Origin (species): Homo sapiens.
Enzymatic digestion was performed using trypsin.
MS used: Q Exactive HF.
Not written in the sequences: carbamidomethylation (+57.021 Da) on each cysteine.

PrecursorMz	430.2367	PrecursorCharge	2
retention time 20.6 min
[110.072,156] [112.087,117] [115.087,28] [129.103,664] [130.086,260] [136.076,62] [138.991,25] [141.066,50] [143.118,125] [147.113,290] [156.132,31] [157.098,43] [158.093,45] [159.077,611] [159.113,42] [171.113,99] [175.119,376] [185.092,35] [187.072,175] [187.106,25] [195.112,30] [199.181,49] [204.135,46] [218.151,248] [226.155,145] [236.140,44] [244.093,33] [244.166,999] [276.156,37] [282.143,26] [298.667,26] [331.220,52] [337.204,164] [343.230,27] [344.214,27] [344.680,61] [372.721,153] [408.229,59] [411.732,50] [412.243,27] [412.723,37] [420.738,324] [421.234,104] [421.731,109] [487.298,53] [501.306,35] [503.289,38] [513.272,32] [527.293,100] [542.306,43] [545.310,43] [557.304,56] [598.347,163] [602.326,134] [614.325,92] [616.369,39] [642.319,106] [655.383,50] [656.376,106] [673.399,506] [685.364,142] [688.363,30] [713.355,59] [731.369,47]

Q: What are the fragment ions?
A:
- 147.113: y1+
- 218.151: y2+
- 503.289: y4+
- 616.369: y5+
- 673.399: y6+
- 337.204: y6++
- 372.721: y7++
- 187.072: b2+
- 244.093: b3+
- 513.272: b5+
- 642.319: b6+
- 713.355: b7+
- 129.103: y1-H2O+
- 130.086: y1-NH3+
- 655.383: y6-H2O+
- 656.376: y6-NH3+
- 159.077: a2+
- 614.325: a6+
- 685.364: a7+
- 421.234: parent-H2O++
- 112.087: R-NH3 immonium

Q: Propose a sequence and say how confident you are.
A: DAGIREAK
Certainty: 0.99
Other possibilities: none

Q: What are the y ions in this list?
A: y1, y2, y4, y5, y6 and y7.